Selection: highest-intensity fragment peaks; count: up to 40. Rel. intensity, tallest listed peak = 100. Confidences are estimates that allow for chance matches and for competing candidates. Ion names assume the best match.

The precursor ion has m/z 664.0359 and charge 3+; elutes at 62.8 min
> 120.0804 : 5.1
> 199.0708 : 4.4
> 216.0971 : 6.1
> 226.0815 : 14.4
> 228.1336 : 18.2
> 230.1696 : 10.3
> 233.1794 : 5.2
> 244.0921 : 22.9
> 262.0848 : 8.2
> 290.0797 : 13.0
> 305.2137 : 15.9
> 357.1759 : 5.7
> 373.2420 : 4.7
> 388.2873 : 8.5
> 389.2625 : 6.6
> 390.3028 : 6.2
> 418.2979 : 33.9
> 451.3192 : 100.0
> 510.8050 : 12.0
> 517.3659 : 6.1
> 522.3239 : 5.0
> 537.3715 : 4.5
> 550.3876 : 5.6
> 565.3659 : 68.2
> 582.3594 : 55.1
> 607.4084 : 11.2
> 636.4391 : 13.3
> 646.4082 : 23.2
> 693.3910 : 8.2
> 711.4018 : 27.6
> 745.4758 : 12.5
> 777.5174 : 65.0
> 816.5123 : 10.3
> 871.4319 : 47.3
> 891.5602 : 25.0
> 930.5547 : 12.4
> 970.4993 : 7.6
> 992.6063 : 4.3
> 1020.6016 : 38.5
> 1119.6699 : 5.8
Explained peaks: 451.3192: y1 | 582.3594: y2 | 711.4018: y3 | 871.4319: y4 | 970.4993: y5 | 418.2979: b1 | 565.3659: b2 | 777.5174: b4 | 891.5602: b5 | 1020.6016: b6 | 1119.6699: b7 | 693.3910: y3-H2O | 390.3028: a1 | 537.3715: a2 | 636.4391: a3 | 992.6063: a6 | 216.0971: internal-NE-CO | 226.0815: internal-NE-H2O | 228.1336: internal-IN | 244.0921: internal-NE | 262.0848: internal-C[Carbamidomethyl]E-CO | 290.0797: internal-C[Carbamidomethyl]E | 357.1759: internal-INE | 120.0804: imm F | 305.2137: whole tag
Candidate sequences:
1) [TMTpro]-LFVINEVC[Carbamidomethyl]EMK[TMTpro], probability 99%
Calculated monoisotopic mass: 1989.0924 Da; Mass error: -3.3 ppm; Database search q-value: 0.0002; Protein's organism: Homo sapiens; Observed mass: 1989.086 Da

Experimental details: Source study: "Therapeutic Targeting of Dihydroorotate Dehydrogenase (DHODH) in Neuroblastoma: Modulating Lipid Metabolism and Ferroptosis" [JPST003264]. Material from Homo sapiens was analysed. Digest: trypsin. Mass spectrometer: Orbitrap Fusion Lumos. Fragmentation method: HCD.